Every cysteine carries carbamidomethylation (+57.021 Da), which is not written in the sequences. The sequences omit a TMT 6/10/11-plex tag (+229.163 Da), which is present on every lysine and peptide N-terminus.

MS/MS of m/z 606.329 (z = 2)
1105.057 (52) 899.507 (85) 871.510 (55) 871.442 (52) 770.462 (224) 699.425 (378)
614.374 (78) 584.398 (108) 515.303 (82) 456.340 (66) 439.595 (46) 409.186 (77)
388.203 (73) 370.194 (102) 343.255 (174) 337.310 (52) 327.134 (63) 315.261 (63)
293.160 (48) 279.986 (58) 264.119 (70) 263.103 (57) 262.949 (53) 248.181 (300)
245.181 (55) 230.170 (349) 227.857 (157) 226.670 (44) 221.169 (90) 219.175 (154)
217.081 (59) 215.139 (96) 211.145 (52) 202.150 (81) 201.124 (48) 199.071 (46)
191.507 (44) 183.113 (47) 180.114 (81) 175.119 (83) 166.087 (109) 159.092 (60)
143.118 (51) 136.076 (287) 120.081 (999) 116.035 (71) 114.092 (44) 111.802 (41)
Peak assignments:
F immonium 120.081
b5 699.425
tag ion 230.170
b6 770.462
b1 343.255
y1 166.087
b4 584.398
b7 899.507
b2 456.340
a1 315.261
a7 871.510
Putative IDs:
1. IIGADAEFF	0.99
Mods: only the fixed ones; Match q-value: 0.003; Protein: T-complex protein 1 subunit alpha (CCT1, P12613); Position in protein: 163-171; Cleavage: one end was not made by the enzyme; Order taken from the database: G3-A4

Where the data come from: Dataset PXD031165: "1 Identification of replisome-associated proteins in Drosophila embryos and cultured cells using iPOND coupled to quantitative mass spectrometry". The biological material was derived from Drosophila melanogaster. Sample details: extract: iPOND streptavidin pull-down of EdU-labelled nascent chromatin; multiplexed conditions: EdU pulse and thymidine chase replicates. The digesting enzyme was trypsin. The experiment used HCD for fragmentation.